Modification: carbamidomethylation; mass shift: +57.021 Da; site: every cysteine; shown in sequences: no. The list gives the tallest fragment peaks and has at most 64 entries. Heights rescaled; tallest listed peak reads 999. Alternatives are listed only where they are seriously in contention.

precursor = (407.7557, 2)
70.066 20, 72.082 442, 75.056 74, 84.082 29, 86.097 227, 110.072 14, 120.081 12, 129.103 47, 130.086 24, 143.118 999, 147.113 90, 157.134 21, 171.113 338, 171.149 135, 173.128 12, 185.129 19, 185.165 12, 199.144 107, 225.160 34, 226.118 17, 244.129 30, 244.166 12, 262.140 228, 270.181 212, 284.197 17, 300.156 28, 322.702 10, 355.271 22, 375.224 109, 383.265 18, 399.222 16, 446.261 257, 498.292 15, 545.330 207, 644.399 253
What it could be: {"GIVVAIDK": "99%"}
Modified residues: none
Elemental formula: C37H67N9O11
Precursor error: +1.0 ppm
Share of listed intensity explained: 94%
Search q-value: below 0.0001
Protein match: 30S ribosomal protein S1 (rpsA, A0A6L9JGS6)
Protein's organism: Photorhabdus laumondii
Observed mass: 813.497 Da
Stretches of unproven order: G1-I2
Ion assignments:
| m/z | ion |
|---|---|
| 147.113 | y1 |
| 262.140 | y2 |
| 375.224 | y3 |
| 446.261 | y4 |
| 545.330 | y5 |
| 644.399 | y6 |
| 322.702 | y6++ |
| 171.113 | b2 |
| 270.181 | b3 |
| 129.103 | y1-H2O |
| 130.086 | y1-NH3 |
| 244.129 | y2-H2O |
| 143.118 | a2 |
| 157.134 | int AI-CO |
| 171.149 | int VV-CO |
| 185.129 | int AI |
| 199.144 | int VV |
| 284.197 | int VAI |
| 300.156 | int AID |
| 383.265 | int IVVA |
| 399.222 | int VAID |
| 72.082 | Imm-V |
| 84.082 | Imm-K-NH3 |
| 86.097 | Imm-L/I |

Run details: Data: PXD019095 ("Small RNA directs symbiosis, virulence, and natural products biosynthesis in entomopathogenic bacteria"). The analysed material came from Photorhabdus laumondii. Protein digestion was performed with trypsin. Instrument used: Q Exactive.